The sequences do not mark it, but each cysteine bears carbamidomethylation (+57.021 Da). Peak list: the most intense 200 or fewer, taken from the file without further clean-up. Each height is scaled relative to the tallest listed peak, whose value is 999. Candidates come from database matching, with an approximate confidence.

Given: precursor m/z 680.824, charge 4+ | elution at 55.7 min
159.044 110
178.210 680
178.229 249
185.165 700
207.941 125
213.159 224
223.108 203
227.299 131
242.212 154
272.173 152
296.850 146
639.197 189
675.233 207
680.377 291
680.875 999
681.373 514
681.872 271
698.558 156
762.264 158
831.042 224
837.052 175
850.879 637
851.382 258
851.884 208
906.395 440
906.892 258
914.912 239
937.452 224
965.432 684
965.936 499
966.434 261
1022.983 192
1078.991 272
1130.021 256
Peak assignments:
m/z 850.879: y15++
m/z 914.912: y16++
m/z 965.432: y17++
m/z 1078.991: y19++
m/z 213.159: b2
m/z 1130.021: b20++
m/z 223.108: y4-NH3++
m/z 906.395: y16-NH3++
m/z 185.165: a2
m/z 851.382: y15++ isotope
m/z 851.884: y15++ 2nd isotope
m/z 906.892: y16-NH3++ isotope
m/z 965.936: y17++ isotope
m/z 966.434: y17++ 2nd isotope
Call: LVSYTNLTQGAK(+114.04)EHEEAESGEGTR
ID confidence: good
Chemical formula: C112H178N34O45 | Bonds covered: 6 of 23 | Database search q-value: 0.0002 | Neutral mass: 2719.267 Da | Residues the ladder does not order: L1-V2, S3-T5, N6-L7, G10-G20, E21-R24

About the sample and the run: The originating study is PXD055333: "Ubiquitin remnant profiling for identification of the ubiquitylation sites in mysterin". The sample under study is from Homo sapiens. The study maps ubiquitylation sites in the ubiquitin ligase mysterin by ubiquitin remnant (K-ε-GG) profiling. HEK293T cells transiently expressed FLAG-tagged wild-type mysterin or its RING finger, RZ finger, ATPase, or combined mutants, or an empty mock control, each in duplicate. Conditions of this sample: strain: HEK293T; material: cells; extract: K-ε-GG ubiquitin remnant peptide enrichment. The proteins were cleaved with trypsin. The peptide ions were fragmented by HCD; the mass spectrometer was Orbitrap Fusion Lumos.